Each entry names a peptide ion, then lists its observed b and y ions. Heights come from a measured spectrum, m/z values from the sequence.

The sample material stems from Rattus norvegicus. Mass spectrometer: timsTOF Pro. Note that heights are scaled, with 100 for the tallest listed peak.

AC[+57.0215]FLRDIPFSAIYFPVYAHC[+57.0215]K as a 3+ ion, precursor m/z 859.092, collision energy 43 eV
232.075	42 = b2
437.716	66 = y7++
438.723	27 = b7++
487.250	35 = b8++
511.250	44 = y8++
560.784	56 = b9++
592.781	28 = y9++
604.300	18 = b10++
639.819	49 = b11++
648.329	36 = b5
678.303	57 = y5
696.361	31 = b12++
763.356	29 = b6
777.371	14 = y6
777.892	43 = b13++
850.419	39 = y14++
851.427	10 = b14++
874.424	100 = y7
876.440	31 = b7
949.487	16 = b16++
1021.492	27 = y8
1042.525	29 = y17++
1120.561	18 = b9
1184.556	16 = y9
1207.593	31 = b10
1278.630	31 = b11
1297.640	25 = y10
1391.714	22 = b12
1455.709	13 = y12

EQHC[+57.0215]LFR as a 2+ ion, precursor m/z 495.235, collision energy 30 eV
258.108	85 = b2
322.187	87 = y2
435.271	78 = y3
595.302	100 = y4
668.282	25 = b5
732.361	89 = y5
815.350	24 = b6

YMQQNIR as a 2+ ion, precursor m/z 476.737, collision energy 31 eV
295.111	20 = b2
402.246	25 = y3
423.170	25 = b3
530.305	43 = y4
658.363	100 = y5
665.271	29 = b5
789.404	42 = y6

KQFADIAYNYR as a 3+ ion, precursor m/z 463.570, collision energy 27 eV
257.161	45 = b2
295.650	66 = b5++
338.182	38 = y2
404.229	20 = b3
452.225	73 = y3
475.266	60 = b4
590.293	66 = b5
615.289	91 = y4
686.326	100 = y5
703.377	34 = b6
774.414	33 = b7
799.410	24 = y6
937.478	22 = b8
1132.542	6 = y9

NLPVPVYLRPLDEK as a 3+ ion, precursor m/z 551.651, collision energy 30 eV
601.319	52 = y5
615.348	58 = y10++
664.882	100 = y11++
713.409	76 = y12++
870.504	34 = y7
1033.568	51 = y8
1229.689	43 = y10

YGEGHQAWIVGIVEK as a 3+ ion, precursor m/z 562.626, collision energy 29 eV
350.135	5 = b3
372.159	45 = b7++
375.224	41 = y3
465.199	43 = b8++
488.308	45 = y4
545.329	58 = y5
571.275	34 = b10++
599.786	37 = b11++
640.362	35 = y11++
644.398	100 = y6
668.872	56 = y12++
672.274	23 = b6
733.394	39 = y13++
743.311	26 = b7
757.482	15 = y7
761.904	33 = y14++
929.390	33 = b8
943.561	33 = y8
1042.474	25 = b9

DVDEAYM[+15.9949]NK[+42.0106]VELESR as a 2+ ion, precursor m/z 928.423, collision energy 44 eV
262.151	43 = y2
330.130	41 = b3
391.194	36 = y3
459.172	52 = b4
504.278	77 = y4
530.209	83 = b5
633.320	100 = y5
693.273	71 = b6
732.389	60 = y6
840.308	38 = b7
902.494	24 = y7
954.351	35 = b8
1016.537	59 = y8
1124.456	28 = b9
1163.573	41 = y9
1223.525	5 = b10
1326.636	30 = y10
1352.568	20 = b11
1397.673	42 = y11
1465.651	25 = b12
1526.716	27 = y12

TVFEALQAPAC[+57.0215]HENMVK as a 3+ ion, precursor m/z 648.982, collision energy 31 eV
377.222	27 = y3
477.234	16 = b4
543.247	52 = y9++
548.271	26 = b5
578.766	100 = y10++
642.795	63 = y11++
699.337	72 = y12++
734.855	71 = y13++
757.366	68 = y6
799.377	95 = y14++
872.911	27 = y15++
1085.487	28 = y9
1156.524	8 = y10